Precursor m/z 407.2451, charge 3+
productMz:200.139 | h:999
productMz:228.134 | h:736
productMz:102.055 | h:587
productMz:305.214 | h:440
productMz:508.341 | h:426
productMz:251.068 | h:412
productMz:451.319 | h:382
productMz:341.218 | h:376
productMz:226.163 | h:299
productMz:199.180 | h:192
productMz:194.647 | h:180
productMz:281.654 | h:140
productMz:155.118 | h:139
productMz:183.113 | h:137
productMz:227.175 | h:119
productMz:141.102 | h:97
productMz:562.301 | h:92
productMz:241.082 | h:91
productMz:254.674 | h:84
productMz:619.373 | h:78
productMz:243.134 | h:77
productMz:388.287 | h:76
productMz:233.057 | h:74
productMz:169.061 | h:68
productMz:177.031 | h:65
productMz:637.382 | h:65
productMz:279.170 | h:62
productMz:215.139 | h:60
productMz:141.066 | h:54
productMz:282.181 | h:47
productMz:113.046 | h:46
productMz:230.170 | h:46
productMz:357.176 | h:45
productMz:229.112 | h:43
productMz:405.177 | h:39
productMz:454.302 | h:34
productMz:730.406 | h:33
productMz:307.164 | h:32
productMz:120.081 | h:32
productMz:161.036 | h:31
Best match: NIILEEGK[+304.2071]
Assignment confidence: 0.99
Elemental formula: C48[13C]7H95N11[15N]2O17
Monoisotopic mass: 1218.7144 Da
Error: -0.8 ppm
Backbone bonds with an ion: 6 of 7
Protein: Cofilin-1 (CFL1, P23528)
Location: 46-53
Stretches of unproven order: N1-I2
Fragment annotation: 102.06 (E immonium) | 199.18 (int. II-CO) | 200.14 (a2) | 215.14 (int. LE-CO) | 226.16 (y1^2) | 227.18 (int. II) | 228.13 (b2) | 243.13 (int. LE) | 254.67 (y2^2) | 305.21 (whole tag) | 341.22 (b3) | 451.32 (y1) | 454.30 (b4) | 508.34 (y2) | 619.37 (y3-H2O) | 637.38 (y3)

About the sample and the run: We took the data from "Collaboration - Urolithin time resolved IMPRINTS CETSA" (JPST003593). The sample material stems from Homo sapiens. Recorded for this sample: strain: HEK293; material: cells; fraction: 2. Digestion of the proteins employed trypsin. MS/MS on Q Exactive, fragmentation by HCD.